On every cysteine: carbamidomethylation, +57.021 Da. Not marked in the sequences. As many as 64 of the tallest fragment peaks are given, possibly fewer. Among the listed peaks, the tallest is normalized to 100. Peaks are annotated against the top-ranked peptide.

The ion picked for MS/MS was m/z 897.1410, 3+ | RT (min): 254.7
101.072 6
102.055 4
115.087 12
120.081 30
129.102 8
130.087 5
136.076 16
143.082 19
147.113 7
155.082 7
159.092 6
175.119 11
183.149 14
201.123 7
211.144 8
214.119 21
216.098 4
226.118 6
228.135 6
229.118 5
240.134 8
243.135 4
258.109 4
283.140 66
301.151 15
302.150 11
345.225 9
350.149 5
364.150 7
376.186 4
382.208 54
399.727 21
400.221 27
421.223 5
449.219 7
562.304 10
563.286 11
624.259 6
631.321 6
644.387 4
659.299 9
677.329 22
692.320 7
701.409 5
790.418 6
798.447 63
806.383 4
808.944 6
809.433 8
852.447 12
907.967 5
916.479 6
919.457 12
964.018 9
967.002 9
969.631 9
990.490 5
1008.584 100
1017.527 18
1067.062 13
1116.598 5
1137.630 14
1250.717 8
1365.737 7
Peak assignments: y1 +R 175.119, y3 +AV 345.225, y8 798.447, y8^2 399.727, y10 +PI 1008.584, y11 +E 1137.630, y12 +L 1250.717, y13 +D 1365.737, y18^2 964.018, b1 +(carb)-V 143.082, b2 +A 214.119, b3 +S 301.151, b4 +V 400.221, b5 +Y 563.286, b6 +E 692.320, b3-H2O 283.140, b4-H2O 382.208, a1 115.087, internal PG 155.082, internal PI-CO 183.149, internal LD-CO 201.123, internal PI 211.144, internal APG 226.118, internal LD 229.118, internal LE 243.135, internal PGF 302.150, internal YEA 364.150, internal FLD 376.186, internal PGFF 449.219, internal PGFFL 562.304, internal PGFFLD 677.329, Imm-E 102.055, Imm-F 120.081, Imm-Y 136.076
Peptide candidates:
1. (carb)-VASVYEAPGFFLDLEPIPGALDAVR | near certain
Modifications: carbamylation on the N-terminus
Molecular formula: C125H189N29O37
Error: +7.9 ppm
Matched intensity: 75%
Backbone bonds with an ion: 14 of 24
Organism: Homo sapiens

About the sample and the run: The sample under study is from Homo sapiens. The sample: material: cell line; strain: KURAMOCHI. Proteolysis was carried out with trypsin. Fragmentation was done with HCD.